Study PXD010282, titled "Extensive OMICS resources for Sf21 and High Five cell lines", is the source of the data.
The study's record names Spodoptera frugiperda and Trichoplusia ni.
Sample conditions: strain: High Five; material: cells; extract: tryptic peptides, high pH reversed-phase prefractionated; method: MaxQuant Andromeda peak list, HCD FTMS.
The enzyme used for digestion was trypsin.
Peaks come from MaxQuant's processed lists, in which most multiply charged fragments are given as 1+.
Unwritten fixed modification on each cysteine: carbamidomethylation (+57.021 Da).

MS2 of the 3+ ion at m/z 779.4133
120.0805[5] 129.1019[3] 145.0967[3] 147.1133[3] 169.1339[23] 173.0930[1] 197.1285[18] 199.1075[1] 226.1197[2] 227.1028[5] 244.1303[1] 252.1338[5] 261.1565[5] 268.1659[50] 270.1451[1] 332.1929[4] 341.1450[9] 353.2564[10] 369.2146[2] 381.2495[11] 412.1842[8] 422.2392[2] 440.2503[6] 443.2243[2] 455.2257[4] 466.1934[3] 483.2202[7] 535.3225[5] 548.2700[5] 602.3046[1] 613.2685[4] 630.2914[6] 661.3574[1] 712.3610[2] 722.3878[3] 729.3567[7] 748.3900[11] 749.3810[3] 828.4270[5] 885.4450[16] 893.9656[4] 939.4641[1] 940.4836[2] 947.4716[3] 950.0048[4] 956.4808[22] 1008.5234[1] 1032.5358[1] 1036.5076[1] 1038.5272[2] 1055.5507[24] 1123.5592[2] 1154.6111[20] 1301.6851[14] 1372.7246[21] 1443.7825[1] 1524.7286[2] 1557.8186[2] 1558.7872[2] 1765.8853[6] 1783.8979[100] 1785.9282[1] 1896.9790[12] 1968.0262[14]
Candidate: ATPVALPENAAFVVAHSISEANK
Confidence: secure
Modified residues: none
Chemical formula: C104H166N28O33
Calculated monoisotopic mass: 2335.2172 Da
Share of listed intensity explained: 89%
Protein match: N-acetylgalactosamine kinase (LOC113496781, A0A7E5VUA6)
Position in protein: 220-242
Neutral mass: 2335.218 Da
Annotated peaks: 1783.8979 (y17+); 268.1659 (int PVA); 1055.5507 (y10+); 169.1339 (int PV-CO); 956.4808 (y9+); 1372.7246 (y13+); 1154.6111 (y11+); 197.1285 (int PV); 885.4450 (y8+); 1301.6851 (y12+); 1968.0262 (y19+); 1896.9790 (y18+); 381.2495 (int PVAL); 748.3900 (y7+); 341.1450 (int PEN); 412.1842 (int PENA); 483.2202 (int PENAA); 440.2503 (b5+); 1765.8853 (y17-H2O+); 630.2914 (int PENAAF); 548.2700 (y5+); 252.1338 (b3-H2O+); 227.1028 (int PE); 535.3225 (b6-H2O+); 120.0805 (imm(F)); 261.1565 (y2+); 332.1929 (y3+); 145.0967 (a2+); 722.3878 (y14++); 947.4716 (b10-NH3+); 129.1019 (y1-H2O+); 147.1133 (y1+); 1557.8186 (y15+); 369.2146 (b4+); 940.4836 (y18-NH3++); 422.2392 (b5-H2O+); 443.2243 (y8++); 1443.7825 (y14+); 199.1075 (int TP); 244.1303 (y2-NH3+); 939.4641 (y9-NH3+); 270.1451 (b3+); 173.0930 (b2+); 661.3574 (y6+)